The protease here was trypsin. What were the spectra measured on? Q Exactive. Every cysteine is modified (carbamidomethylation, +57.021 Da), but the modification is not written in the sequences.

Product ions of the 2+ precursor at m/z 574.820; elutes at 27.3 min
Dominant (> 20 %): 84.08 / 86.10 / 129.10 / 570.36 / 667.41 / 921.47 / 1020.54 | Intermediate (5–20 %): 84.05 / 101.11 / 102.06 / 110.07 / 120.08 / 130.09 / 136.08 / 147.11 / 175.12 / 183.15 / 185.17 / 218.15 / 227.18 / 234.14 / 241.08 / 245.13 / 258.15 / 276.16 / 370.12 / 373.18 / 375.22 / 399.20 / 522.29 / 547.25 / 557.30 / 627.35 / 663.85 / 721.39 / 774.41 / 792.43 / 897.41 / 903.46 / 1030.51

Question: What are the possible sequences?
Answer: KVEAAQFVEK
Probability: 99%

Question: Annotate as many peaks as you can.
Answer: 84.05 Imm-E-H2O; 84.08 Imm-K-NH3; 101.11 a1+; 102.06 Imm-E; 120.08 Imm-F; 129.10 y1-H2O+; 130.09 y1-NH3+; 147.11 y1+; 258.15 y2-H2O+; 276.16 y2+; 375.22 y3+; 522.29 y4+; 627.35 b6+; 721.39 y6+; 774.41 b7+; 792.43 y7+; 903.46 y8-H2O+; 921.47 y8+; 1020.54 y9+

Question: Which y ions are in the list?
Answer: y1, y2, y3, y4, y6, y7, y8 and y9.

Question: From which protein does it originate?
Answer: Alkyl hydroperoxide reductase C (ahpC, A0A0B7GXQ1, Treponema phagedenis), residues 154 to 163.

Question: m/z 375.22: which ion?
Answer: Assignment for m/z 375.22: y3+, i.e. the last 3 residues (VEK), charge 1+.

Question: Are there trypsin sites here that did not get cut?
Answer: Yes; the enzyme missed 1, after K1.